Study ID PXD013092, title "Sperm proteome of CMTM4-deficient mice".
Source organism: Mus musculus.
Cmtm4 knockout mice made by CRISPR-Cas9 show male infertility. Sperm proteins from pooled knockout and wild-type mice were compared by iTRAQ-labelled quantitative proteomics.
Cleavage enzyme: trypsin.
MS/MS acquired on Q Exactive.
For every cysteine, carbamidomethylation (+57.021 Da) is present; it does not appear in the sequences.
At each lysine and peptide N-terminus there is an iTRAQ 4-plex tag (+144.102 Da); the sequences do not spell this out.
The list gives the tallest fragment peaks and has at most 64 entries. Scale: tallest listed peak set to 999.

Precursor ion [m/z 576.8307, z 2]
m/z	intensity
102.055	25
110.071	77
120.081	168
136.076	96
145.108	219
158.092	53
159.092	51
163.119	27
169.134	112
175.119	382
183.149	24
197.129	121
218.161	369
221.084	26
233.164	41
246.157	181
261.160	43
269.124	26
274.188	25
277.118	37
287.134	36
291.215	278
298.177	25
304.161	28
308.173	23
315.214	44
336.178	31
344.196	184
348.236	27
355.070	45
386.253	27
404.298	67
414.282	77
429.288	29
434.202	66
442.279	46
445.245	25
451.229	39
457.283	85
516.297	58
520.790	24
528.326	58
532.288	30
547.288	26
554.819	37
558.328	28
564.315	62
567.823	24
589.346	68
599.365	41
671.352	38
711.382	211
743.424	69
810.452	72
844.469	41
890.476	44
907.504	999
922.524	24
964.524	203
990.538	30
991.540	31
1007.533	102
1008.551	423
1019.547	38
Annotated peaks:
907.504 y7
175.119 y1
218.161 a1
145.108 intact tag
711.382 y5
344.196 internal PVF
246.157 b1
120.081 immonium F
197.129 internal PV
169.134 internal PV-CO
457.283 internal PVFI
414.282 a3
810.452 y6
589.346 b4
434.202 y3-NH3
564.315 y4
158.092 y1-NH3
442.279 b3
890.476 y7-NH3
315.214 a2
261.160 internal FI
233.164 internal FI-CO
451.229 y3
277.118 internal FE
287.134 y2-NH3
304.161 y2
547.288 y4-NH3
102.055 immonium E
567.823 precursor-H2O^2+
What it could be:
1. TPVFIFER | 0.99
PTMs: only the fixed ones
Chemical formula: C53[13C]3H85N12[15N]O13
Mass error: +0.7 ppm
Source protein: E3 ubiquitin-protein ligase UBR4 (Ubr4, A2AN08)
Neutral mass: 1151.647 Da
Residues the ladder does not order: none